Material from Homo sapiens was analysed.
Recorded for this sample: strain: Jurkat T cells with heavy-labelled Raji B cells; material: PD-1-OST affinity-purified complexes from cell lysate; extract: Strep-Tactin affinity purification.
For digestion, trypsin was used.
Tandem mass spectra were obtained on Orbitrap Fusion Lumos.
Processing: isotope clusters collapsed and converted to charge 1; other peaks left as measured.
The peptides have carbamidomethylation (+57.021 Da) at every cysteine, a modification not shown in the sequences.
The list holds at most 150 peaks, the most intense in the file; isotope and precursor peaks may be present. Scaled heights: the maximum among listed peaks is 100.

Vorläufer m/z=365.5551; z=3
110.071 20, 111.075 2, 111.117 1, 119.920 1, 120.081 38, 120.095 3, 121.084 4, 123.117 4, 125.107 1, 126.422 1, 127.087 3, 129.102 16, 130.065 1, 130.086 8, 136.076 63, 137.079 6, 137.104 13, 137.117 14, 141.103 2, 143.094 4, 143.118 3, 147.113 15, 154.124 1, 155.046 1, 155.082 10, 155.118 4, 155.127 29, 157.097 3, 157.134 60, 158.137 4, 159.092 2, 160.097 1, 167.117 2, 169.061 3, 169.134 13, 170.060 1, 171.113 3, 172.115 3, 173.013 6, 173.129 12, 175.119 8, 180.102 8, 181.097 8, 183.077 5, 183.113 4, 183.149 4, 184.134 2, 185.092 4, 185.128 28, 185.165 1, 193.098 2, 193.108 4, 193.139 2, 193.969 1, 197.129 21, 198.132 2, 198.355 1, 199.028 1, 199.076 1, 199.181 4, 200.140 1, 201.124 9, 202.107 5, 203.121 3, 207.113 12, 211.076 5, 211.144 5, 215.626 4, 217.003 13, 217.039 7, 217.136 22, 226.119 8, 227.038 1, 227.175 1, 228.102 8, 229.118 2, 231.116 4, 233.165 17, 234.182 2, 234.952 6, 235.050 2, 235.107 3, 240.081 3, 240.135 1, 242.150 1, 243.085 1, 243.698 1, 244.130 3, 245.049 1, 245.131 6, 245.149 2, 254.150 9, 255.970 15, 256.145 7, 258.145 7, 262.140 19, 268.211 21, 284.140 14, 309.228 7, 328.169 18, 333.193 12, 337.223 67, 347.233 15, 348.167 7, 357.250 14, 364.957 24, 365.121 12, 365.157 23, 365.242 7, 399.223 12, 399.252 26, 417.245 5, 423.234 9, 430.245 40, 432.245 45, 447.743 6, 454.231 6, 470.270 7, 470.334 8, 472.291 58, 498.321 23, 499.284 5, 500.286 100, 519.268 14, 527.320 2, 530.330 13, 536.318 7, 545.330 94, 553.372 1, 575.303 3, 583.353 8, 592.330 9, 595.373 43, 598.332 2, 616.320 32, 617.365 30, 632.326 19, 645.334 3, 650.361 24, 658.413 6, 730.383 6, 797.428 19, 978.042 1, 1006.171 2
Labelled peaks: 155.127 -> y1 +K[Label:13C(6)15N(2)], 268.211 -> y2 +I, 399.252 -> y3 +M, 498.321 -> y4 +V, 595.373 -> y5 +P, 337.223 -> b3 +R[Label:13C(6)15N(4)]IG, 500.286 -> b4 +Y, 137.117 -> y1-H2O, 309.228 -> a3, 472.291 -> a4, 328.169 -> internal-PVM, 136.076 -> Y immonium, 137.079 -> Y immonium iso1
Match: R[Label:13C(6)15N(4)]IGYPVMIK[Label:13C(6)15N(2)] (prob. 0.99)
Modified residues: a heavy SILAC label on R1 and a heavy SILAC label on K9
Molecular formula: C38[13C]12H85N7[15N]6O11S
Backbone bonds with an ion: 6 of 8
Source protein: Methylcrotonoyl-CoA carboxylase subunit alpha, mitochondrial (MCCC1, Q96RQ3)
Measured neutral mass: 1093.643 Da
Order not shown by the fragments: R1-G3